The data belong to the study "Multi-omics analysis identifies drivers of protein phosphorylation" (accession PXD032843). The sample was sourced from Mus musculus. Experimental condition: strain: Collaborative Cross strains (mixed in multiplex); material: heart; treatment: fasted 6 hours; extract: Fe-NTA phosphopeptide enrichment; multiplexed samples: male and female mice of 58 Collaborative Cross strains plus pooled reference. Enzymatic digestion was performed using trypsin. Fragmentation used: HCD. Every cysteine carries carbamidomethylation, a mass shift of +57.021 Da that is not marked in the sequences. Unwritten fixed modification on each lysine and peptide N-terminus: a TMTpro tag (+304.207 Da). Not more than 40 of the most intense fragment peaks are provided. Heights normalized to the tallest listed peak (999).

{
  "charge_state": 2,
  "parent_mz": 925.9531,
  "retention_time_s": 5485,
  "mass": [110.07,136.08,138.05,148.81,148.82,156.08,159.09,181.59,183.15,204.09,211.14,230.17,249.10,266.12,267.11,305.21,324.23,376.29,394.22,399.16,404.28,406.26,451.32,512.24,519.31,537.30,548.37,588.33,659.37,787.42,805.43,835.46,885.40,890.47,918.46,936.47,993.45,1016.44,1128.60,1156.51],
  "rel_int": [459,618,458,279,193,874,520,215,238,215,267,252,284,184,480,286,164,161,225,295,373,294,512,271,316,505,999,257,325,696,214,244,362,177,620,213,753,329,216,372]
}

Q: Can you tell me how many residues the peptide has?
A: Residue count: 13.

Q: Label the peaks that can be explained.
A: 156.08 [y(1) +H]; 399.16 [y(3) +DQ]; 512.24 [y(4) +L]; 835.46 [y(7) +PLI]; 404.28 [b(1) +V]; 519.31 [b(2) +D]; 885.40 [b(5) +S[+79.9663]AQ]; 1016.44 [b(6) +M]; 266.12 [y(2)-H2O]; 267.11 [y(2)-NH3]; 588.33 [b(3)-H3PO4]; 659.37 [b(4)-H3PO4]; 787.42 [b(5)-H3PO4]; 918.46 [b(6)-H3PO4]; 1128.60 [b(8)-H3PO4]; 376.29 [a(1)]; 183.15 [int PL-CO]; 211.14 [int PL]; 324.23 [int PLI]; 110.07 [Imm-H]; 305.21 [whole tag]

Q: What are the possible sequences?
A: VDS[+79.9663]AQMPLILDQH (99%)

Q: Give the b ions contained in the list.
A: b1, b2, b5 and b6.

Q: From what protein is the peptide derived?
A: Alpha-sarcoglycan (Sgca, P82350), residues 375 to 387.

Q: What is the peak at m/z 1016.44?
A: The peak at m/z 1016.44 comes from b(6), that is, the first 6 residues (VDSAQM), charge 1+.

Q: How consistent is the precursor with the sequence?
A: Compared with the calculated m/z (925.9558), the error amounts to -2.9 ppm.